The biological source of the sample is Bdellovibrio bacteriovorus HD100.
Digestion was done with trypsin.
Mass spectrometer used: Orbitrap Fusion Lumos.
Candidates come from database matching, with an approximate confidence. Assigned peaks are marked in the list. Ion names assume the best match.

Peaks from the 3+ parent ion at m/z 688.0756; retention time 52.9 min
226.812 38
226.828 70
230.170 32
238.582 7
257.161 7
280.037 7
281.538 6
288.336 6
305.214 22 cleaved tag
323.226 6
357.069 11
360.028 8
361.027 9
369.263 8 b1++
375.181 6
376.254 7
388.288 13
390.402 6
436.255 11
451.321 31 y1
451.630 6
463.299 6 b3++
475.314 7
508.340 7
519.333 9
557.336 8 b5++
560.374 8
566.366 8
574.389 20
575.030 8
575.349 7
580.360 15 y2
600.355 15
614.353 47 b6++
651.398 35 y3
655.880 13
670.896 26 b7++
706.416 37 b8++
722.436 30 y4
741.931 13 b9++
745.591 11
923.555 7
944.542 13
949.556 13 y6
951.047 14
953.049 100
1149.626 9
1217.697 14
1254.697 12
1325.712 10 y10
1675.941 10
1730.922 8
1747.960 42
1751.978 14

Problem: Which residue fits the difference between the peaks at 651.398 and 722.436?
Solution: The residue mass of alanine (A) is 71.037, which matches the gap of 71.038.

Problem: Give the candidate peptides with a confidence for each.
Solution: [TMTpro]-K[TMTpro]STGMNLAAEK[TMTpro]
How sure: 0.99

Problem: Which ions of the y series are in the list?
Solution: y1, y2, y3, y4, y6 and y10.

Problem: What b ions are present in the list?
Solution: b1, b3, b5, b6, b7, b8 and b9.

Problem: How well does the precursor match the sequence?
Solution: Theoretical m/z = 688.0764, thus error = -1.2 ppm.